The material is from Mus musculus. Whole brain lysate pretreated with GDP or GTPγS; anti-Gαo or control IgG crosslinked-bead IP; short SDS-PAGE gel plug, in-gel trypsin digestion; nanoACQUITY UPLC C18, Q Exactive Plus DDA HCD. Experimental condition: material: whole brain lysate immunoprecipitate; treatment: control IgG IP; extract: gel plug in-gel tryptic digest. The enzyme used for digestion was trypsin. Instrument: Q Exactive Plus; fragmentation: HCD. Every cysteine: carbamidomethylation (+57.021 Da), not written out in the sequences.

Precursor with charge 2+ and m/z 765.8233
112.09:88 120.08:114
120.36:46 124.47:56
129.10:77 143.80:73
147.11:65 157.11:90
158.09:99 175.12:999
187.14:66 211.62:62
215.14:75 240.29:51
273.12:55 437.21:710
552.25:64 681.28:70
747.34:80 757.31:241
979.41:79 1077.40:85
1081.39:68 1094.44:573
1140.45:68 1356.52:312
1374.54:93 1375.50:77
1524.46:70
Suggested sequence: RFSSGGEEEDFDR
Conf.: firm
Other possibilities: none
PTMs: none | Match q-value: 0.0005 | From protein: Actin-binding LIM protein 3 (Ablim3, Q69ZX8) | Location: 500-512 | Protein's organism: Mus musculus | Residues whose order the peaks leave open: F2-S3, S4-E8, F11-D12
Matched peaks: [(112.09, "imm(R-NH3)"), (120.08, "imm(F)"), (157.11, "y_1-H2O"), (158.09, "y_1-NH3"), (175.12, "y_1"), (273.12, "y_2-NH3"), (437.21, "y_3"), (552.25, "y_4"), (681.28, "y_5"), (757.31, "precursor-NH3²⁺"), (979.41, "b_9"), (1077.40, "b_10-NH3"), (1094.44, "b_10"), (1140.45, "y_10"), (1356.52, "b_12"), (1374.54, "y_12")]